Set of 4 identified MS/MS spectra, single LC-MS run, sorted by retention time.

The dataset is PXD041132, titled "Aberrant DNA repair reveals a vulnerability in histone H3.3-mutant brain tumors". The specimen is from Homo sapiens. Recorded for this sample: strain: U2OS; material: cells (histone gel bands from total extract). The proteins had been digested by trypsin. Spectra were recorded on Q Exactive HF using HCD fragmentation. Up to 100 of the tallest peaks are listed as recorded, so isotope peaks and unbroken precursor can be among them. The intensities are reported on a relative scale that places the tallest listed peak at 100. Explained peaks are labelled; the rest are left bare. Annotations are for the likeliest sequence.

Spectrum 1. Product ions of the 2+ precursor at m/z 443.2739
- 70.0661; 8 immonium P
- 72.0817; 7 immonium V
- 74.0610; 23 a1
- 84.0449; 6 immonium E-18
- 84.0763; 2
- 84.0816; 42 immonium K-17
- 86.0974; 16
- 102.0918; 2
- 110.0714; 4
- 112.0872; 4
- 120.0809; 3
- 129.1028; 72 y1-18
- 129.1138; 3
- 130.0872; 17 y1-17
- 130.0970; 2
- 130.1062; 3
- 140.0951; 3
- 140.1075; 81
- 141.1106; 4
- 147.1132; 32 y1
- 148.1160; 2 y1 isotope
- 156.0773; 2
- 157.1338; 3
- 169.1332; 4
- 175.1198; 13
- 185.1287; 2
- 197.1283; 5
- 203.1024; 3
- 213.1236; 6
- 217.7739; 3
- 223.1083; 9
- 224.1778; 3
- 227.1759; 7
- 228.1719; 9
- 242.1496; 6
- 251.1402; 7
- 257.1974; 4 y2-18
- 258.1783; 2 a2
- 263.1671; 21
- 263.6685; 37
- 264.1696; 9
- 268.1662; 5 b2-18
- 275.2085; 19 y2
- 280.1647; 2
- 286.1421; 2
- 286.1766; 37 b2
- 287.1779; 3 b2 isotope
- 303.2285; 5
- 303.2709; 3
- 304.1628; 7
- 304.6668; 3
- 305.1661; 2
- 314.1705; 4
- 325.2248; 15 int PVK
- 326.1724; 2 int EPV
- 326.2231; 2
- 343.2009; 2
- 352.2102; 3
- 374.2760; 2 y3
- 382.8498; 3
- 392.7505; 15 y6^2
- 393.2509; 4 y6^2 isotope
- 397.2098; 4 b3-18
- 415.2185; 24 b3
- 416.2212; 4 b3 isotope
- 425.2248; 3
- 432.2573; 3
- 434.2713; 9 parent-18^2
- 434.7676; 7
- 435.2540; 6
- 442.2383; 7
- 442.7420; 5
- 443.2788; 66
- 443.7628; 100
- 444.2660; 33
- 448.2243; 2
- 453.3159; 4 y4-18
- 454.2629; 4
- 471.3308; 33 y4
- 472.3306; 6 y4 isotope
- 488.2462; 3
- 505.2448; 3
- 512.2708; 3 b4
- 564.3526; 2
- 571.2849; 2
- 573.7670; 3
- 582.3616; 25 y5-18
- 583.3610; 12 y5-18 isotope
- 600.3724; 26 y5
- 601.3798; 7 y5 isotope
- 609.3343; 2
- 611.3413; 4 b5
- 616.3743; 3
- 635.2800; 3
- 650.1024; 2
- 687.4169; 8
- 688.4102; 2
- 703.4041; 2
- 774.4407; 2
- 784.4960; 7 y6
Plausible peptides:
* TK[+56.0262]EPVKK (90%)

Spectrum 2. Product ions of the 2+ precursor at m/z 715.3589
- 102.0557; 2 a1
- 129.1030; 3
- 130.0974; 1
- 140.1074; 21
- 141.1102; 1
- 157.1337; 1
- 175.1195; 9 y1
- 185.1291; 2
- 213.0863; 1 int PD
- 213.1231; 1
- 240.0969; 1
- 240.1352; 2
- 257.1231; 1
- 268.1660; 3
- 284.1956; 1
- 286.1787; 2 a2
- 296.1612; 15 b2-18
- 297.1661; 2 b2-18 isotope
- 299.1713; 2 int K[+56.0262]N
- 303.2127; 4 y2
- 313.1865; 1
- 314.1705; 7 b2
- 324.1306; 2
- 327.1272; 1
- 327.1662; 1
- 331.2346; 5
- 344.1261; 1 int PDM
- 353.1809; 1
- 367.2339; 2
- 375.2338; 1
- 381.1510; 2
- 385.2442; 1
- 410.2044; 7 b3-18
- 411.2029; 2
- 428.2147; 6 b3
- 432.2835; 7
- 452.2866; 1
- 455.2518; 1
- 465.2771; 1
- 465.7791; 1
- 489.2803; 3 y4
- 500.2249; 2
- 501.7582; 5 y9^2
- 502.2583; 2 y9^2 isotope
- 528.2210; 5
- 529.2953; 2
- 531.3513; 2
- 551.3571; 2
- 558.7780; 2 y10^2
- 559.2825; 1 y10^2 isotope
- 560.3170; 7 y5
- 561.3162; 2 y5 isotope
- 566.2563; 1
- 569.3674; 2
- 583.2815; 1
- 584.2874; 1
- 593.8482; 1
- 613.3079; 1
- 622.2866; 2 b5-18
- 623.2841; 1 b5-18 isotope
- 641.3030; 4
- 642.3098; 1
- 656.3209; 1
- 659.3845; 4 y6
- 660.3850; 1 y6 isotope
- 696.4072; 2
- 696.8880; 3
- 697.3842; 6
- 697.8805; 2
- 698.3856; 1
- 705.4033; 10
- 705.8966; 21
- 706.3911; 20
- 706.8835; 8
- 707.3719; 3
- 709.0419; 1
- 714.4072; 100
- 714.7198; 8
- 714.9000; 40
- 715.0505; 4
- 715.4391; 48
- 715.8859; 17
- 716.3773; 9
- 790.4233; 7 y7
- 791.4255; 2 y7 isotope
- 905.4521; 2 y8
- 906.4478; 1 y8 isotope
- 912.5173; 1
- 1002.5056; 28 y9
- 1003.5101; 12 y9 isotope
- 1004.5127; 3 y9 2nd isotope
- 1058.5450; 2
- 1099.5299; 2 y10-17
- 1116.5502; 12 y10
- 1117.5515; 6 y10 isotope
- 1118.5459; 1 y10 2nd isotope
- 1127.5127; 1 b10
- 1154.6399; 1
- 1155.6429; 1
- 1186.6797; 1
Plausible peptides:
* EK[+56.0262]NPDMVAGEKR (90%)

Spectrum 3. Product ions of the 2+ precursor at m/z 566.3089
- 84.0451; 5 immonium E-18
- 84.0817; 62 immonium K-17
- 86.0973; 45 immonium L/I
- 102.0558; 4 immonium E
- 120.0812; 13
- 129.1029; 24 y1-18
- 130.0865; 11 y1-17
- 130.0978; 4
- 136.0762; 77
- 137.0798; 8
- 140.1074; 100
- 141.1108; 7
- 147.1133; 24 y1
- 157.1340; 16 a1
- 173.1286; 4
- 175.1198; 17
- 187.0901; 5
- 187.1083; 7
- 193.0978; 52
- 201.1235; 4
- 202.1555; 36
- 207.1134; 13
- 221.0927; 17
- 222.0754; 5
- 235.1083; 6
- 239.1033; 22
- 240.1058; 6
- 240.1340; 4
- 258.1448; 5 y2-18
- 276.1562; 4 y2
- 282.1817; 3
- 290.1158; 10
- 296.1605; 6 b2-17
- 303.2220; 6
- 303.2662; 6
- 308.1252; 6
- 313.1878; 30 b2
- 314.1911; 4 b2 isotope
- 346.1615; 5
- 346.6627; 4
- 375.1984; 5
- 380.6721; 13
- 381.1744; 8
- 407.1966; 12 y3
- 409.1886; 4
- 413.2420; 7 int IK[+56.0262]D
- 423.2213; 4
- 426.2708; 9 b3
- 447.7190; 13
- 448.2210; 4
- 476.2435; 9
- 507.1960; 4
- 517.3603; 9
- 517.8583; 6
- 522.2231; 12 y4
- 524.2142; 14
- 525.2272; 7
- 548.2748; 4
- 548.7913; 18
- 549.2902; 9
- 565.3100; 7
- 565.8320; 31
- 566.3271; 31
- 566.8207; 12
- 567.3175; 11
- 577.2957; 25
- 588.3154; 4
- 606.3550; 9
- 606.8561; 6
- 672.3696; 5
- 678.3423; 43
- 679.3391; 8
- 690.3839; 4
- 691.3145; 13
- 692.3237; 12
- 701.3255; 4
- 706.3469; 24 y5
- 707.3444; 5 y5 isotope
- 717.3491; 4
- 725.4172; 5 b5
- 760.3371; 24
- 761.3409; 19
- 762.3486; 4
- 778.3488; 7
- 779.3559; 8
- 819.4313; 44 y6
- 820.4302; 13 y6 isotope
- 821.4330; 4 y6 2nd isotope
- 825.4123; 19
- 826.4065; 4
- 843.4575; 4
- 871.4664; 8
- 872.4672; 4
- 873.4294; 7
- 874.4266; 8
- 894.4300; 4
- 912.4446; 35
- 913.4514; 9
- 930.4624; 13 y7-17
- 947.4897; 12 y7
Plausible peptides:
* K[+56.0262]QIK[+56.0262]DMEK (90%)

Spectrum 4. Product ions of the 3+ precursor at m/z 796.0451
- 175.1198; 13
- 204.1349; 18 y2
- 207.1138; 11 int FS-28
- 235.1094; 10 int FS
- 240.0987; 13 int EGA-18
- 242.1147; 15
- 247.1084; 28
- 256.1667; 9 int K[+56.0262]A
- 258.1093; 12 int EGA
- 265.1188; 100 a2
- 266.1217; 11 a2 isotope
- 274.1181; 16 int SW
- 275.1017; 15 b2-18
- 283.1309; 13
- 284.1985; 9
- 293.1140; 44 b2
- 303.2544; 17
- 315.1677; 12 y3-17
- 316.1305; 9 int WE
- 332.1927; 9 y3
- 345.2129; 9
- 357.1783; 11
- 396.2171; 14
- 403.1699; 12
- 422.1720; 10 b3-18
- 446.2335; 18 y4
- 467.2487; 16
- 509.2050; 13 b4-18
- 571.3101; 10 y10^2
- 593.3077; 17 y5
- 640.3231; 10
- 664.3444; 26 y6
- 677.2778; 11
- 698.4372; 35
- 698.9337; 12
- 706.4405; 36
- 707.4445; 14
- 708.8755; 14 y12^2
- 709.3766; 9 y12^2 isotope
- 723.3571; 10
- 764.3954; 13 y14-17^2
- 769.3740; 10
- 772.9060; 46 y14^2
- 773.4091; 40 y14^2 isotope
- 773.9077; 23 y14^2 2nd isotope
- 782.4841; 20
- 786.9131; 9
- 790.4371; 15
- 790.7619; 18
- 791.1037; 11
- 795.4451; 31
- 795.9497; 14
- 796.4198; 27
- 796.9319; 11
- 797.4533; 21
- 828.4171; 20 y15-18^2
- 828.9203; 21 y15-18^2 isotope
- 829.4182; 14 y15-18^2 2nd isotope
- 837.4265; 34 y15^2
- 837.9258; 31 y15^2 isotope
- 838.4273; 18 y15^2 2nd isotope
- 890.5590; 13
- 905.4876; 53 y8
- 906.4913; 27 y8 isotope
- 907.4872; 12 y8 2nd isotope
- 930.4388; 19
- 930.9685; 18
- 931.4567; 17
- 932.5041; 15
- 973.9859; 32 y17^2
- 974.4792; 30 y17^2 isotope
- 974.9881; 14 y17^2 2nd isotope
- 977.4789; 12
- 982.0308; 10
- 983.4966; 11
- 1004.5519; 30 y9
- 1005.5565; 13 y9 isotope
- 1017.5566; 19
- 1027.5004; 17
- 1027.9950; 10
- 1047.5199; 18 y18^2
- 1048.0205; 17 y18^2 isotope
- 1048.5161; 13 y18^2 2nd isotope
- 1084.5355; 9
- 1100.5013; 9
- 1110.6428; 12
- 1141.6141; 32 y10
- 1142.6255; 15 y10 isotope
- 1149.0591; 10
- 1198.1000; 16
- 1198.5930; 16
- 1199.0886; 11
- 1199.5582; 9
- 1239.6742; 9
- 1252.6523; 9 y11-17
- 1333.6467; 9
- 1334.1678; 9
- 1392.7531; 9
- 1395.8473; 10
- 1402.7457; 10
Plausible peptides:
* EYFSWEGAFQHVGK[+56.0262]AFNQGK (90%)